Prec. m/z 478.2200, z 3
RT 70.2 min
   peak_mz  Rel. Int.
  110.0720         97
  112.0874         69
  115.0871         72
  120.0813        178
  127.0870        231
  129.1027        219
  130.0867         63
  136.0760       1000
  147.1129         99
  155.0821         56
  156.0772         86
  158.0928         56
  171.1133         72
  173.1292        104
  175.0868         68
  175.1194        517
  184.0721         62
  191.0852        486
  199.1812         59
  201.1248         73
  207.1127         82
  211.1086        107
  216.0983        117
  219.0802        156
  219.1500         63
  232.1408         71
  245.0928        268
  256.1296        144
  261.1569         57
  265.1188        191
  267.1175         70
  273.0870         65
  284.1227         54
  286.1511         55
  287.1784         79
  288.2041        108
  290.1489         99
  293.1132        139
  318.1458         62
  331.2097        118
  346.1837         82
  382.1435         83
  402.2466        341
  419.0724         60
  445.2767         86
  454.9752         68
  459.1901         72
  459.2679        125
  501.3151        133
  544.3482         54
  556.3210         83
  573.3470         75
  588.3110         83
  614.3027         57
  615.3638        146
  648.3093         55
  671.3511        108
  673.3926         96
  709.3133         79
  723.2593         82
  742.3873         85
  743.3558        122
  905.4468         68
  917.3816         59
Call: M(ox)AYEYADERLR
ID confidence: 90%
Competing matches: nothing close
Modified residues: oxidation on M1 | Formula: C61H93N17O21S | Calculated mass: 1431.6453 Da | Cleavages seen: 5 of 10 | Observed mass: 1431.638 Da | Order taken from the database: M1-A2, E4-D7, E8-R9
Peaks accounted for:
ion	m/z
imm. Y	136.0760
y(1)	175.1194
a(2)	191.0852
b(2)	219.0802
y(2)	288.2041
y(5)-17	671.3511
y(6)-17	742.3873
y(4)-17	556.3210
b(3)	382.1435
y(4)^2	287.1784
y(4)	573.3470
imm. R-17	112.0874
y(7)-17	905.4468
b(3)-64	318.1458
y(1)-17	158.0928
b(2)-64	155.0821

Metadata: Sample organism: Homo sapiens. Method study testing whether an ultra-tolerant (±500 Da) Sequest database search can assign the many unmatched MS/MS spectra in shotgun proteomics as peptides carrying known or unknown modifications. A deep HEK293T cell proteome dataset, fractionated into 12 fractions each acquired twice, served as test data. Sample conditions: strain: HEK293T; material: cells; method: Q Exactive, data-dependent MS/MS. The digestion used trypsin. The peptide ions were fragmented by HCD.